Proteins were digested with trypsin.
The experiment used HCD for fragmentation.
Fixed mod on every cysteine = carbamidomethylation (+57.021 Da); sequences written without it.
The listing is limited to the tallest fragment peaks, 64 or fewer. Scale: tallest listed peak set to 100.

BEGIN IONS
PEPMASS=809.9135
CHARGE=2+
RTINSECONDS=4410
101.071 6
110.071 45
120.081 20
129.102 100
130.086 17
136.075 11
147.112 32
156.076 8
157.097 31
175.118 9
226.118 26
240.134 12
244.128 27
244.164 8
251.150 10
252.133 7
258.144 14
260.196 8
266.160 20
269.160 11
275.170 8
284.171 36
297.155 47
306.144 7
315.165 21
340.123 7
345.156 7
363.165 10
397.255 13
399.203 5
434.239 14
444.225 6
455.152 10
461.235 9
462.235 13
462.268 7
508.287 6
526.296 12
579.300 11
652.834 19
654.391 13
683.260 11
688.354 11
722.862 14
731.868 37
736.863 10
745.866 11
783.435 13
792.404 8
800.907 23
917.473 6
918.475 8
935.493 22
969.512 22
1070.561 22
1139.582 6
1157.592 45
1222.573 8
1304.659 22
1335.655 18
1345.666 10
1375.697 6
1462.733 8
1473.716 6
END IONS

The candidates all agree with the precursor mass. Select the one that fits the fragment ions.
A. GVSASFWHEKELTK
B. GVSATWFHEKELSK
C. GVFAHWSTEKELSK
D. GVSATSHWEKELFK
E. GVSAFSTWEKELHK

The peptide is GVSAFSTWEKELHK (E).

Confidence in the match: firm, 99%
Annotation:
  129.10 a2+
  297.16 b4-H2O+
  110.07 imm. H
  1157.59 y9+
  731.87 y12++
  284.17 y2+
  147.11 y1+
  157.10 b2+
  244.13 b3+
  226.12 b3-H2O+
  800.91 precursor-H2O++
  1304.66 y10+
  969.51 y7+
  1070.56 y8+
  315.17 b4+
  120.08 imm. F
  266.16 y2-H2O+
  652.83 y10++
  1335.66 b12+
  130.09 y1-NH3+
  722.86 y12-H2O++
  258.14 internal EK
  434.24 a5+
  462.24 b5+
  783.44 y6+
  654.39 y5+
  397.26 y3+
  240.13 internal EK-H2O
  526.30 y4+
  688.35 y11++
  579.30 y9++
  251.15 internal LH
  736.86 b13++
  1222.57 b11+
  1462.73 y12+
  306.14 internal SAF
  444.23 b5-H2O+
  508.29 y4-H2O+
  1139.58 y9-H2O+
  1375.70 y11+